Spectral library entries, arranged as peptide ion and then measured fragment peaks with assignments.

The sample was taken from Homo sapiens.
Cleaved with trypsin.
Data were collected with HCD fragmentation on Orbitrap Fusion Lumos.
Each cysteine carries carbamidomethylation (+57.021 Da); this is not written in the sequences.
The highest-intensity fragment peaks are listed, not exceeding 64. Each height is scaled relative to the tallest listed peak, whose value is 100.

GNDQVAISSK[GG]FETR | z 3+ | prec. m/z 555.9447
155.045 14 b2-NH3
157.133 26 int AI-CO
169.133 10
171.114 10 int VA
172.072 21 b2
175.118 15 y1
178.207 53
178.227 37
183.114 8
185.128 14 int AI
203.120 9
230.014 12
234.651 10
244.093 32 int DQ
245.114 11
245.348 10
269.089 16 b3-H2O
276.165 23 y2
284.198 11 int VAI
287.098 26 b3
288.203 16
366.192 10
383.734 10
441.228 12 y6++
451.703 11
458.257 11
484.745 40 y7++
532.276 12 y8-H2O++
541.286 26 y8++
552.278 68 y4
576.810 11 y9++
603.835 11
646.877 37
715.385 11
794.421 20 y5
828.463 17
881.448 28 y6
927.539 19
968.481 100 y7
1081.561 29 y8
1152.596 24 y9
P(correct): 99%